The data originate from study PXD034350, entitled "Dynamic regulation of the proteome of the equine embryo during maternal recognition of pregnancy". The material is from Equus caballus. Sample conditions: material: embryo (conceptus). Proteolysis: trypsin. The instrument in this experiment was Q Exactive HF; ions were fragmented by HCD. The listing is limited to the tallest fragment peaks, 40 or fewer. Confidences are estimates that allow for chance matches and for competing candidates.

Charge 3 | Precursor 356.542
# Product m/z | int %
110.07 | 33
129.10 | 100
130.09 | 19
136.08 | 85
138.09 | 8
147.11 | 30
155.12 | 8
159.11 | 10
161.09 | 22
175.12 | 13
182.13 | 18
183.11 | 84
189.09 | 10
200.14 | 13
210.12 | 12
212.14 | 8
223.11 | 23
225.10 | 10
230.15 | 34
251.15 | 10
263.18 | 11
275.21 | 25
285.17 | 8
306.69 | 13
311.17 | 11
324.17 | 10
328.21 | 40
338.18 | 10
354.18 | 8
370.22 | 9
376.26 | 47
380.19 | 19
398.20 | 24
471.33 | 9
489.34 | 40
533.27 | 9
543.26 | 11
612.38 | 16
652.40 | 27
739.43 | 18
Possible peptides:
1. QVTSYLTKK: 0.99
Mods: none | Chemical formula: C48H82N12O15 | Calculated mass: 1066.6023 Da | Intensity explained: 59% | Bond coverage: 6 of 8 | Neutral mass: 1066.604 Da | Residues whose order the peaks leave open: Q1-T3
Peak annotations: 147.11 y1; 275.21 y2; 376.26 y3; 489.34 y4; 652.40 y5; 739.43 y6; 370.22 y6++; 129.10 y1-H2O; 130.09 y1-NH3; 471.33 y4-H2O; 210.12 b2-H2O; 311.17 b3-H2O; 398.20 b4-H2O; 200.14 a2; 161.09 int. TS-CO; 189.09 int. TS; 212.14 int. TK-H2O; 230.15 int. TK; 136.08 immonium Y